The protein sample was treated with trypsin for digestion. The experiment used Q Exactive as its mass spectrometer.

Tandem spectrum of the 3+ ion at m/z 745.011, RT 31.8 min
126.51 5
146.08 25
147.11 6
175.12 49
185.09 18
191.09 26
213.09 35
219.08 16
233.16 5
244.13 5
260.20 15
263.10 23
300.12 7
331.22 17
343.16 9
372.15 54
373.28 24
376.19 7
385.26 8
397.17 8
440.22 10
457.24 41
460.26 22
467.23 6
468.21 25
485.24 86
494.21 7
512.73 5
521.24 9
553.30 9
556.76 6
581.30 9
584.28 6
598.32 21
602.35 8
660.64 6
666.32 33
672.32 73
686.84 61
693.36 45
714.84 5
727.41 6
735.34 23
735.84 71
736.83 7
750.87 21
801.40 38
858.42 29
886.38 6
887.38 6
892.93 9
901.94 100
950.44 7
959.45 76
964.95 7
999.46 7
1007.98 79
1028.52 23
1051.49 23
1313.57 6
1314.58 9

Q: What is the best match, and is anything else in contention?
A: {"MSPDSNTDNSRPGVSSSEIPR": "confident"}

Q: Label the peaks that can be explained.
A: 175.12 y1, 385.26 y3, 693.36 y13 2+, 750.87 y14 2+, 801.40 y15 2+, 858.42 y16 2+, 901.94 y17 2+, 959.45 y18 2+, 1007.98 y19 2+, 672.32 y19 3+, 1051.49 y20 2+, 219.08 b2, 457.24 y9-H2O 2+, 892.93 y17-H2O 2+, 950.44 y18-H2O 2+, 999.46 y19-NH3 2+, 191.09 a2, 185.09 int. SP, 213.09 int. PD, 244.13 int. GVS, 300.12 int. SPD